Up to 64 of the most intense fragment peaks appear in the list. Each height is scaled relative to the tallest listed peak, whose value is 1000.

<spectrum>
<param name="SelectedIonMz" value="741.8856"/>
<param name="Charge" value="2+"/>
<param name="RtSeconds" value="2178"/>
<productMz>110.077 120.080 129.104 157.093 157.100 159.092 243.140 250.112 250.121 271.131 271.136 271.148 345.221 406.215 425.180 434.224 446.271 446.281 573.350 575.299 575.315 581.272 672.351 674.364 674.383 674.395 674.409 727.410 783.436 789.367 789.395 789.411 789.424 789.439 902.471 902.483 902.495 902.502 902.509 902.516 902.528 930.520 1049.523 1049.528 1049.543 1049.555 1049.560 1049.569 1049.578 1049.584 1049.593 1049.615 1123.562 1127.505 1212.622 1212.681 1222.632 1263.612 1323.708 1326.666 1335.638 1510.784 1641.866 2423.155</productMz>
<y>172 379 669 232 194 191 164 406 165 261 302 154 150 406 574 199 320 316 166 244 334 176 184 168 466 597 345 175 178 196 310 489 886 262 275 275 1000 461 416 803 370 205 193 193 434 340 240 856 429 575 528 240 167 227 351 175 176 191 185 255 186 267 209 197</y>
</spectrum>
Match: GVNYFLDVELGRT
ID confidence: 99%
Calculated monoisotopic mass: 1481.7514 Da
Explained intensity: 28%
From protein: Cystatin-C (CST3, P01034)
Precursor neutral mass: 1481.757 Da
Residues whose order the peaks leave open: G1-V2, L10-T13
Labelled peaks: immonium F at 120.08; a2 at 129.10; b2 at 157.10; b3 at 271.14; NYF internal at 425.18; y4 at 446.27; y5 at 575.32; b5 at 581.27; y6 at 674.38; y7 at 789.41; y8 at 902.50; y9 at 1049.56; y10 at 1212.62; y11 at 1326.67

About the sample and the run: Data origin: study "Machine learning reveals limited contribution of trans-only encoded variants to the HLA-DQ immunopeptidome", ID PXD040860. The sample analysed here came from Homo sapiens. Sample details: run type: fraction series; strain: IHW09043; material: HLA-homozygous B lymphoblastoid cells; medium: RPMI with 15% fetal bovine serum and sodium pyruvate; extract: HLA-DQ-bound peptides (SPVL3 antibody affinity eluate); fraction: RP-HPLC fraction 25. Sample preparation did not include digestion with a protease. MS used: TripleTOF 5600.